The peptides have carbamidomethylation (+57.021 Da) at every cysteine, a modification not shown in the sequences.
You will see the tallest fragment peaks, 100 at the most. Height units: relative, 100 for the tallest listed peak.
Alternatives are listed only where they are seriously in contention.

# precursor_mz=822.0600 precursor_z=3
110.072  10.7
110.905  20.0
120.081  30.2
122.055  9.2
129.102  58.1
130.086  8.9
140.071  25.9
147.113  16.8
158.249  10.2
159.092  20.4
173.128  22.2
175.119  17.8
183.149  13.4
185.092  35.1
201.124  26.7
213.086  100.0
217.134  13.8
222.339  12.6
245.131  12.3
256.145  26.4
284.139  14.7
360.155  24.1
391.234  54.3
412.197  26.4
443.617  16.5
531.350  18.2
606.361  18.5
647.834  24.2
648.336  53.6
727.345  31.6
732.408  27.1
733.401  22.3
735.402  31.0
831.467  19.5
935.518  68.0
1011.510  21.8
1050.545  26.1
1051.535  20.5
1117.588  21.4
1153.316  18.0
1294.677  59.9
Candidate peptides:
- ETPDPWQSLDPFDSLESKPFK at M+1, probability 80%
- ETPDPWQ[Deamidated]SLDPFDSLESKPFK, probability 10%
Source protein: Condensin-2 complex subunit H2 (NCAPH2, Q6IBW4); Organism: Homo sapiens
Peak identities under the best match: 120.081 is immonium F, 129.102 is y1-H2O, 130.086 is y1-NH3, 147.113 is y1, 159.092 is immonium W, 173.128 is int SL-CO, 201.124 is int SL, 213.086 is b2-H2O, 256.145 is int PW-CO, 284.139 is int PW, 360.155 is int DPF, 391.234 is y3, 412.197 is int PWQ, 606.361 is y5, 647.834 is y11++, 648.336 is y11++ M+1, 727.345 is int PWQSLD, 735.402 is y6, 831.467 is y7-NH3, 935.518 is y8, 1050.545 is y9, 1294.677 is y11

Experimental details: The specimen is from Homo sapiens. Peptides were generated by digestion with trypsin. Precursors were fragmented using HCD.